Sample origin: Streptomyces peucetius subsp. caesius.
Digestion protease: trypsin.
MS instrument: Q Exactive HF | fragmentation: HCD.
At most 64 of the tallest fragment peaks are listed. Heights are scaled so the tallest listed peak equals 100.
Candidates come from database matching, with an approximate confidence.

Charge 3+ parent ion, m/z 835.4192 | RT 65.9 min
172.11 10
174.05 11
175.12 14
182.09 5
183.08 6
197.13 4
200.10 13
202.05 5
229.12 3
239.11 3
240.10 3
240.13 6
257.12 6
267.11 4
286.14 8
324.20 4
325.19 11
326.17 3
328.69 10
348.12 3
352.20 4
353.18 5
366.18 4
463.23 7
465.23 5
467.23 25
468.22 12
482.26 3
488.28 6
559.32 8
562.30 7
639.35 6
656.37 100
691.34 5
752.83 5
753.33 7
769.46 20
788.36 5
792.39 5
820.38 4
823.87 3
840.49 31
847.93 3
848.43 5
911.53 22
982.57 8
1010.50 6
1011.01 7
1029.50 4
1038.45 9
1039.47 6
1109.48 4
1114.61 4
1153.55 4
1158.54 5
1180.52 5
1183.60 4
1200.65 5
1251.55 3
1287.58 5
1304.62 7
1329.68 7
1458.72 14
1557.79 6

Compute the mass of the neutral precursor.
The expression (m/z − 1.00728) × 3 evaluates to 2503.236 Da.

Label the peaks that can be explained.
175.12 = y1, 488.28 = y4, 559.32 = y5, 656.37 = y6, 328.69 = y6^2+, 769.46 = y7, 840.49 = y8, 911.53 = y9, 982.57 = y10, 1200.65 = y11, 1329.68 = y12, 1458.72 = y13, 1557.79 = y14, 847.93 = y15^2+, 200.10 = b2, 257.12 = b3, 1304.62 = b12, 639.35 = y6-NH3, 1183.60 = y11-NH3, 182.09 = b2-H2O, 183.08 = b2-NH3, 239.11 = b3-H2O, 240.10 = b3-NH3, 352.20 = b4-H2O, 467.23 = b5-H2O, 792.39 = b8-H2O, 465.23 = b9-H2O^2+, 1029.50 = b10-NH3, 1158.54 = b11-NH3, 1287.58 = b12-NH3, 752.83 = b13-H2O^2+, 753.33 = b13-NH3^2+, 788.36 = b14-H2O^2+, 823.87 = b15-H2O^2+, 172.11 = a2, 197.13 = internal PV, 229.12 = internal LD, 240.13 = internal PAA, 267.11 = internal EH, 286.14 = internal GLD, 326.17 = internal LDP, 348.12 = internal EW[Dioxidation], 366.18 = internal VEH, 463.23 = internal PVEH, 482.26 = internal PAALE, 562.30 = internal PVEHV, 691.34 = internal PVEHVE, 848.43 = y15^2+ 13C

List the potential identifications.
QAGLDPVEHVEEW[Dioxidation]AAALPAALER
How sure: probable

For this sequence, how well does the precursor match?
Error in ppm: +0.6 (calculated m/z 835.4187).